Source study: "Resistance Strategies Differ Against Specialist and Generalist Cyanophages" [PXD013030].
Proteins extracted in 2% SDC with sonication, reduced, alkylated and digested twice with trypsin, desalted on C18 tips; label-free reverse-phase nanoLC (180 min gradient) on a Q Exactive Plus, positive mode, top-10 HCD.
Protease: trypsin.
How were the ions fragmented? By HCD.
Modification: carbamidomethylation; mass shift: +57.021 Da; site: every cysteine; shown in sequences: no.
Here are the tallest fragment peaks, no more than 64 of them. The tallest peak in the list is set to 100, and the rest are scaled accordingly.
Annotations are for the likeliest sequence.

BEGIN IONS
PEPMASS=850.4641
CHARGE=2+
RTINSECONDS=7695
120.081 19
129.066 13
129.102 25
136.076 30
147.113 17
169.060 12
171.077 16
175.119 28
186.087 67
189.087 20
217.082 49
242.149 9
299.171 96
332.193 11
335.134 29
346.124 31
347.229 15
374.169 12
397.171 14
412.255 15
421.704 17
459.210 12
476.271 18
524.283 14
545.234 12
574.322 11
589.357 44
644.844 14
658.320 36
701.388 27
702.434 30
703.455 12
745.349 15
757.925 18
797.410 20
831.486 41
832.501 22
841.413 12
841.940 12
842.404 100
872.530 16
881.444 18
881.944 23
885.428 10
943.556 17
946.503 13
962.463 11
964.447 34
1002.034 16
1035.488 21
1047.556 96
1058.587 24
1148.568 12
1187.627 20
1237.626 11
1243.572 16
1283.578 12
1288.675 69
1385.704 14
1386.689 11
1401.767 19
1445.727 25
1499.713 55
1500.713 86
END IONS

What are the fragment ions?
147.113	y1+ +K
332.193	y3+ +NA
574.322	y5+ +LE
872.530	y8+ +GLK
943.556	y9+ +A
1058.587	y10+ +D
1187.627	y11+ +E
1288.675	y12+ +T
644.844	y12++
1401.767	y13+ +I
701.388	y13++
757.925	y14++ +L
186.087	b2+ +GQ
299.171	b3+ +L
412.255	b4+ +I
885.428	b9+
129.102	y1-H2O+
169.060	b2-NH3+
242.149	internal AGL
346.124	internal TED
459.210	internal ITED

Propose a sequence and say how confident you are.
* GQLITEDAGLKLENAK	near certain, 99%

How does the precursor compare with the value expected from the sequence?
Taking 850.4649 as the calculated m/z, the error equals -0.9 ppm.

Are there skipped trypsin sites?
Cleavage was missed after K11, for a total of 1.

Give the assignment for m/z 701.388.
The signal at m/z 701.388 is annotated y13++: the last 13 residues (ITEDAGLKLENAK), charge 2+.